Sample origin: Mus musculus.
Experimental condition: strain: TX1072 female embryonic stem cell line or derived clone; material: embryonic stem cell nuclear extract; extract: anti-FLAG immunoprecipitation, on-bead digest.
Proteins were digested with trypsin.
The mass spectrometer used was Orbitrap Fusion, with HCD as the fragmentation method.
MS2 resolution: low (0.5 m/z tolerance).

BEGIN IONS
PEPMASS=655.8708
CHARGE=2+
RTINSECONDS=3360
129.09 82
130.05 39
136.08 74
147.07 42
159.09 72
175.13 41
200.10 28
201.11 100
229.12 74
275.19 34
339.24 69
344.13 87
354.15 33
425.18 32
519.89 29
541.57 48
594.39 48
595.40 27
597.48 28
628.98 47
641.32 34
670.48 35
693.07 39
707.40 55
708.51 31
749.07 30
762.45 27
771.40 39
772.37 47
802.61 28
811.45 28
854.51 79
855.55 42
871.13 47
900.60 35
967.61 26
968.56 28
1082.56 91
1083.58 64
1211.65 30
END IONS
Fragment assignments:
ion	m/z
y1 +K	147.07
y2 +K	275.19
y5 +TFA	594.39
y6 +L	707.40
y6(2+)	354.15
y7 +F	854.51
y8 +L	967.61
y9 +D	1082.56
y10 +E	1211.65
b2 +VE	229.12
b3 +D	344.13
y1-H2O	129.09
y10-H2O(2+)	597.48
a2	201.11
y6 iso1	708.51
y7 iso1	855.55
y9 iso1	1083.58
First choice: VEDLFLTFAKK - 0.99
PTMs: none; Explained intensity: 51%; Cleavages seen: 8 of 10; Source protein: Spectrin alpha chain, non-erythrocytic 1 (Sptan1, P16546); Residues whose order the peaks leave open: T7-A9